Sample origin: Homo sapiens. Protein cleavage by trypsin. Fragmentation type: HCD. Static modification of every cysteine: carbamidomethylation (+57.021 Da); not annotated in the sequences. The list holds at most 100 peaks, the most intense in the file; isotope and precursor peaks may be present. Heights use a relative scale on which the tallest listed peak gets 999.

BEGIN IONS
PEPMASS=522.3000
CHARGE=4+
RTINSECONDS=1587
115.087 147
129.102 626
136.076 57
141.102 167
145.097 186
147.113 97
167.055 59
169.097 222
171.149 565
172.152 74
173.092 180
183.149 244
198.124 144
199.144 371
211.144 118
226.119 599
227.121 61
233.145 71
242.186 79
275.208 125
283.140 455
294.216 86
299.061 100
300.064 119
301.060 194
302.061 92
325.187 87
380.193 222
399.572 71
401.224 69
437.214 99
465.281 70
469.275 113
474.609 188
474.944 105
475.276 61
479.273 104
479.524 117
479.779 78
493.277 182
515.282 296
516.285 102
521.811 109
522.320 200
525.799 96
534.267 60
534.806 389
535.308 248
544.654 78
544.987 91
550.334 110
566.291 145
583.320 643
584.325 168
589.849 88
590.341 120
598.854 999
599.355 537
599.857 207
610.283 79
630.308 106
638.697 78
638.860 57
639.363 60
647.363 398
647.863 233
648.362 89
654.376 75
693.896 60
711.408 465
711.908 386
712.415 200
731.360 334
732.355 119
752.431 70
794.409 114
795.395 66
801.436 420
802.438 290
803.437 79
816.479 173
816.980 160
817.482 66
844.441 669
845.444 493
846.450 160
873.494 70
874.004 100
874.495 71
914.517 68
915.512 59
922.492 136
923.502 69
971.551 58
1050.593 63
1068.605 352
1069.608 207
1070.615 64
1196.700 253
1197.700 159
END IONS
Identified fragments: 147.113: y1, 275.208: y2, 294.216: y5²⁺, 874.495: y8, 550.334: y10²⁺, 1196.700: y11, 598.854: y11²⁺, 399.572: y11³⁺, 711.408: y13²⁺, 474.609: y13³⁺, 816.479: y15²⁺, 544.654: y15³⁺, 873.494: y16²⁺, 638.697: y18³⁺, 479.273: y18⁴⁺, 173.092: b2, 647.363: b19³⁺, 129.102: y1-H2O, 589.849: y11-H2O²⁺, 590.341: y11-NH3²⁺, 654.376: y12-NH3²⁺, 437.214: b5-H2O, 534.267: b6-H2O, 145.097: a2, 283.140: int. PAN, 325.187: int. NPL, 380.193: int. PANP, 493.277: int. PANPL, 610.283: int. PPKDGD, 474.944: y13³⁺+i, 475.276: y13³⁺+2i, 479.524: y18⁴⁺+i, 479.779: y18⁴⁺+2i, 544.987: y15³⁺+i, 599.355: y11²⁺+i, 599.857: y11²⁺+2i, 711.908: y13²⁺+i, 712.415: y13²⁺+2i, 816.980: y15²⁺+i, 817.482: y15²⁺+2i, 1197.700: y11+i
Putative peptide: ATPANPLPQPPKDGDAIKKK
Confidence: firm
Theoretical neutral mass: 2085.1582 Da
Precursor error: +6.1 ppm
Intensity explained: 43%
Cleavages seen: 10 of 19
From protein: Glycine receptor subunit alpha-2 (GLRA2, P23416)
Protein positions: 391-410
Order not shown by the fragments: A1-T2, P3-A4, P6-L7, P8-Q9, P11-K12, D13-D15, A16-K18